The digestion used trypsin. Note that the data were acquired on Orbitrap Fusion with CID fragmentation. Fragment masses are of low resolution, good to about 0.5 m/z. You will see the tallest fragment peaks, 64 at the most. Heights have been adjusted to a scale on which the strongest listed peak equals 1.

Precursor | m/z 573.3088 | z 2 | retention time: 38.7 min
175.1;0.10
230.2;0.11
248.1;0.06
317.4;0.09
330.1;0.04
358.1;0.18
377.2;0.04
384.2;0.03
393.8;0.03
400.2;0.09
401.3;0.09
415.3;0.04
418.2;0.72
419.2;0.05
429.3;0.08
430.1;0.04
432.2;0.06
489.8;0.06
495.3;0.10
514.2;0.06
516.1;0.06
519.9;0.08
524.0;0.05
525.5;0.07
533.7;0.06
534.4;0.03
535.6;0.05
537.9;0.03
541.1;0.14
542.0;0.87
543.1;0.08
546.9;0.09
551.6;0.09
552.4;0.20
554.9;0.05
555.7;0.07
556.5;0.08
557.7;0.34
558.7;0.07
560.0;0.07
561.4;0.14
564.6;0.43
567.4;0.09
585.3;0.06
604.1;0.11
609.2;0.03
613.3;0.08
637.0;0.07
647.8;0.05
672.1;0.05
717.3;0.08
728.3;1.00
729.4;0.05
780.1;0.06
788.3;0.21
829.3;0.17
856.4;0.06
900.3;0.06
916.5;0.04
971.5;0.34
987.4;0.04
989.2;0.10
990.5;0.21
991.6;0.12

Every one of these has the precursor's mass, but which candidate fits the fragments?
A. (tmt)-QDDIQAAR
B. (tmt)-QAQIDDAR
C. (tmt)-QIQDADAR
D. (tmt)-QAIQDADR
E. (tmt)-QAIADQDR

Result: E, (tmt)-QAIADQDR.

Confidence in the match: very strong, 99%
Fragment ions:
175.1  y1+
330.1  a1+
358.1  b1+
400.2  y3-H2O+
418.2  y3+
419.2  y3+ M+1
429.3  b2+
514.2  a3+
516.1  y4-NH3+
542.0  b3+
543.1  b3+ M+1
564.6  parent-H2O++
585.3  a4+
604.1  y5+
613.3  b4+
717.3  y6+
728.3  b5+
729.4  b5+ M+1
788.3  y7+
856.4  b6+
971.5  b7+